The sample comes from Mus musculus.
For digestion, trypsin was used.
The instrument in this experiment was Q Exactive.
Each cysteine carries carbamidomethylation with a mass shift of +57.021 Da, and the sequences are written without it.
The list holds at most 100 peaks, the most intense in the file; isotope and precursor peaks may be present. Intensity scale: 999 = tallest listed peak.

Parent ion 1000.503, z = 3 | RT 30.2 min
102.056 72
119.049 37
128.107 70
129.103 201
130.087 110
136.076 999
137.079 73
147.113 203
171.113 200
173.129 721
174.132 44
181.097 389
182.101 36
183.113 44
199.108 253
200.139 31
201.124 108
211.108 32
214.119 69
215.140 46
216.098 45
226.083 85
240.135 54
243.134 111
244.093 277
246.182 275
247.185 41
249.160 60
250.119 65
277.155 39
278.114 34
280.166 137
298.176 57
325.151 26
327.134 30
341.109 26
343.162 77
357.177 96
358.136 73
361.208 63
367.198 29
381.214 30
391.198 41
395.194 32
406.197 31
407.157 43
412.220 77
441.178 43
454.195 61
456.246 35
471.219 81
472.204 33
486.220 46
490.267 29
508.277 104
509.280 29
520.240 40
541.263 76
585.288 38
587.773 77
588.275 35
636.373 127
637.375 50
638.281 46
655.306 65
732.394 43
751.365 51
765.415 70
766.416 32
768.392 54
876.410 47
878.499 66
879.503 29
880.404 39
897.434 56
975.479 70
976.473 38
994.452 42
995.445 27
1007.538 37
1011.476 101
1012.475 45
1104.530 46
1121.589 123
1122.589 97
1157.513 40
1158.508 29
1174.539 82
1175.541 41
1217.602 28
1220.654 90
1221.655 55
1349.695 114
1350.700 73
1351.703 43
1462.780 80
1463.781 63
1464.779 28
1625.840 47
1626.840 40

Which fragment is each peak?
y1 147.11
y2 246.18
y3 361.21
y4 508.28
y5 636.37
y6 765.42
y7 878.50
y8 1007.54
y9 1121.59
y10 1220.65
y11 1349.70
y12 1462.78
y13 1625.84
b2 201.12
b3 298.18
y1-H2O 129.10
y1-NH3 130.09
y4-H2O 490.27
b2-H2O 183.11
b3-H2O 280.17
b4-H2O 381.21
a2 173.13
int PT-CO 171.11
int PT-H2O 181.10
int PT 199.11
int VN 214.12
int LE-CO 215.14
int NE-CO 216.10
int NE-H2O 226.08
int LE 243.13
int NE 244.09
int YL-CO 249.16
int NY-CO 250.12
int YL 277.16
int NY 278.11
int VNE-H2O 325.15
int YY 327.13
int VNE 343.16
int ENL 357.18
int NEN 358.14
int KFD 391.20
int YLE 406.20
int ENY 407.16
int PTVN 412.22
int NYY 441.18
int LEVN 456.25
int NENL 471.22
int EVNE 472.20
int ENLE 486.22
int LENY 520.24
int PTVNE 541.26
int PTVNEN 655.31
imm(E) 102.06
imm(Y) 136.08
imm(Y) 13C 137.08
a2 13C 174.13
int PT-H2O 13C 182.10
y2 13C 247.19
y4 13C 509.28
y5 13C 637.38
y6 13C 766.42
y7 13C 879.50
y9 13C 1122.59
y10 13C 1221.66
y11 13C 1350.70
y11 13C2 1351.70
y12 13C 1463.78
y12 13C2 1464.78
y13 13C 1626.84

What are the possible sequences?
SIPTVNENLENYYLEVNELEKFDVK, 0.99

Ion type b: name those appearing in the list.
b2 and b3.